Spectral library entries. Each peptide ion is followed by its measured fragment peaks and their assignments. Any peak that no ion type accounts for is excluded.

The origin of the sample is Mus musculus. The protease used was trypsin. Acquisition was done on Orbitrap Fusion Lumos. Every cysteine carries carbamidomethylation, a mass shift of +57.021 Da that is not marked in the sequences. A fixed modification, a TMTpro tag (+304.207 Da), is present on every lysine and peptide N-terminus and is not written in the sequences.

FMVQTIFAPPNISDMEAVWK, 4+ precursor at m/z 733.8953
1. mass 120.08 | height 16 | ion F immonium
2. mass 159.09 | height 14 | ion W immonium
3. mass 212.10 | height 26 | ion int(PN)
4. mass 228.13 | height 5 | ion int(VQ)
5. mass 261.09 | height 2 | ion int(ME)
6. mass 305.21 | height 9 | ion intact tag
7. mass 309.16 | height 19 | ion int(PPN)
8. mass 325.18 | height 6 | ion int(PNI)
9. mass 422.24 | height 16 | ion int(PPNI)
10. mass 424.29 | height 4 | ion a1
11. mass 451.32 | height 75 | ion y1
12. mass 452.28 | height 24 | ion b1
13. mass 509.27 | height 9 | ion int(PPNIS)
14. mass 527.25 | height 5 | ion int(PNISD)
15. mass 555.33 | height 2 | ion a2
16. mass 583.32 | height 71 | ion b2
17. mass 620.37 | height 16 | ion y2-17
18. mass 624.30 | height 29 | ion int(PPNISD)
19. mass 637.40 | height 100 | ion y2
20. mass 654.40 | height 6 | ion a3
21. mass 682.39 | height 77 | ion b3
22. mass 736.47 | height 18 | ion y3
23. mass 782.45 | height 2 | ion a4
24. mass 807.50 | height 11 | ion y4
25. mass 810.45 | height 48 | ion b4
26. mass 883.50 | height 4 | ion a5
27. mass 893.49 | height 99 | ion b5-18
28. mass 911.50 | height 63 | ion b5
29. mass 936.55 | height 5 | ion y5
30. mass 996.58 | height 2 | ion a6
31. mass 1006.57 | height 26 | ion b6-18
32. mass 1024.58 | height 17 | ion b6
33. mass 1067.58 | height 4 | ion y6
34. mass 1153.64 | height 2 | ion b7-18
35. mass 1171.65 | height 17 | ion b7
36. mass 1182.61 | height 2 | ion y7
37. mass 1224.67 | height 10 | ion b8-18
38. mass 1242.68 | height 18 | ion b8
39. mass 1269.64 | height 7 | ion y8
40. mass 1593.82 | height 3 | ion y11
41. mass 1673.85 | height 2 | ion y12-17
42. mass 1690.88 | height 37 | ion y12
Confidence: 99%

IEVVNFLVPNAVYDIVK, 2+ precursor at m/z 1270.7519
1. mass 120.08 | height 11 | ion F immonium
2. mass 136.08 | height 6 | ion Y immonium
3. mass 169.13 | height 3 | ion int(VP-28)
4. mass 184.11 | height 2 | ion int(PN-28)
5. mass 197.13 | height 3 | ion int(VP)
6. mass 201.12 | height 3 | ion int(EV-28)
7. mass 212.10 | height 14 | ion int(PN)
8. mass 214.12 | height 3 | ion int(VN)
9. mass 229.12 | height 2 | ion int(EV)
10. mass 234.12 | height 2 | ion int(NF-28)
11. mass 262.12 | height 5 | ion int(NF)
12. mass 283.14 | height 29 | ion int(PNA)
13. mass 285.16 | height 4 | ion int(NAV)
14. mass 305.21 | height 34 | ion intact tag
15. mass 361.19 | height 3 | ion int(VNF)
16. mass 375.20 | height 6 | ion int(NFL)
17. mass 378.17 | height 3 | ion int(VYD)
18. mass 382.21 | height 19 | ion int(VPNA)
19. mass 390.30 | height 28 | ion a1
20. mass 392.18 | height 2 | ion int(YDI)
21. mass 418.30 | height 55 | ion b1
22. mass 451.32 | height 55 | ion y1
23. mass 460.25 | height 2 | ion int(VVNF)
24. mass 474.27 | height 2 | ion int(VNFL)
25. mass 519.35 | height 10 | ion a2
26. mass 545.27 | height 4 | ion int(PNAVY)
27. mass 547.34 | height 100 | ion b2
28. mass 550.39 | height 22 | ion y2
29. mass 618.41 | height 19 | ion a3
30. mass 646.41 | height 72 | ion b3
31. mass 660.30 | height 19 | ion int(PNAVYD)
32. mass 663.47 | height 23 | ion y3
33. mass 717.48 | height 7 | ion a4
34. mass 745.48 | height 49 | ion b4
35. mass 778.50 | height 11 | ion y4
36. mass 831.52 | height 7 | ion a5
37. mass 859.52 | height 64 | ion b5
38. mass 941.56 | height 15 | ion y5
39. mass 978.59 | height 22 | ion a6
40. mass 1006.59 | height 58 | ion b6
41. mass 1040.63 | height 3 | ion y6
42. mass 1091.68 | height 5 | ion a7
43. mass 1111.66 | height 3 | ion y7
44. mass 1119.67 | height 27 | ion b7
45. mass 1218.74 | height 13 | ion b8
46. mass 1322.76 | height 15 | ion y9
Confidence: 99%